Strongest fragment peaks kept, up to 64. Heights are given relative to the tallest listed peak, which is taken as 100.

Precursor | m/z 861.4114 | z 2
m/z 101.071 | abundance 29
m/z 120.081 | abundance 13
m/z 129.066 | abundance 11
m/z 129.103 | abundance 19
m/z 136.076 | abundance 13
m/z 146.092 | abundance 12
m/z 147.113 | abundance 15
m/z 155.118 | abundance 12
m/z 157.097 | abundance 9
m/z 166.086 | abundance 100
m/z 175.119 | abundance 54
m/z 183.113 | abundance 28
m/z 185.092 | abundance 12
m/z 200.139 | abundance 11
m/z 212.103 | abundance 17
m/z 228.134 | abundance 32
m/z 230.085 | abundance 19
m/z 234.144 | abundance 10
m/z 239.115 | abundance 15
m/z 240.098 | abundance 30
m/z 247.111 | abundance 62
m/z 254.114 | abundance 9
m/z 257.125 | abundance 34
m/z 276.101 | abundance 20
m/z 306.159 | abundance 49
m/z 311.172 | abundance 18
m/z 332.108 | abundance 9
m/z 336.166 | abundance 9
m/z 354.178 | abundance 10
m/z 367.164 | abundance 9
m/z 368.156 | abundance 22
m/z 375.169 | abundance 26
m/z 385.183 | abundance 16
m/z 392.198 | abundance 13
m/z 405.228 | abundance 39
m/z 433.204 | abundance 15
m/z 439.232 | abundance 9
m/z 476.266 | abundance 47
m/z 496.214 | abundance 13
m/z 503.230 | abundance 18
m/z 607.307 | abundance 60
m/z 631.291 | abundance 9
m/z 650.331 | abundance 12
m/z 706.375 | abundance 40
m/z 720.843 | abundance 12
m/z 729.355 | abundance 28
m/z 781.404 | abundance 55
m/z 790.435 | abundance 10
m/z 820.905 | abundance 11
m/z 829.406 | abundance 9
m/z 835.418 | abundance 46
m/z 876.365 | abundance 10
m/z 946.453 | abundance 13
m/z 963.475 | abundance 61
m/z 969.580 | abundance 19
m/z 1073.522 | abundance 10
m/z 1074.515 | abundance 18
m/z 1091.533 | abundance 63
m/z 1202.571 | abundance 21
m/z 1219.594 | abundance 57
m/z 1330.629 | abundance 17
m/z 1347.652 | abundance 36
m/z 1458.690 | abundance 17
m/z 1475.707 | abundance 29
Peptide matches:
1. VM[Oxidation]QQQQQEVMAVMR, 99%
Modified residues: oxidation on M2 | Explained intensity: 62% | Bond coverage: 12 of 13 | Protein match: SD10041p (IKKepsilon, Q86PE7) | Location: 685-698 | Protein's organism: Drosophila melanogaster | Measured neutral mass: 1720.808 Da
Ions assigned:
y1: 175.12
y2: 306.16
y3: 405.23
y4: 476.27
y5: 607.31
y6: 706.38
y7: 835.42
y8: 963.48
y9: 1091.53
y10: 1219.59
y11: 1347.65
y12: 1475.71
b2: 247.11
b3: 375.17
b4: 503.23
b5: 631.29
y8-17: 946.45
y9-18: 1073.52
y9-17: 1074.52
y10-17: 1202.57
y11-17: 1330.63
y12-17: 1458.69
y12-18^2: 729.36
b2-64: 183.11
b3-64: 311.17
b4-64: 439.23
QQ internal: 257.13
M[Oxidation]Q internal: 276.10
QQQ internal: 385.18
immonium Q: 101.07

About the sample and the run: Sample organism: Drosophila melanogaster. Protease for the digest: trypsin. The instrument in this experiment was Q Exactive; ions were fragmented by HCD.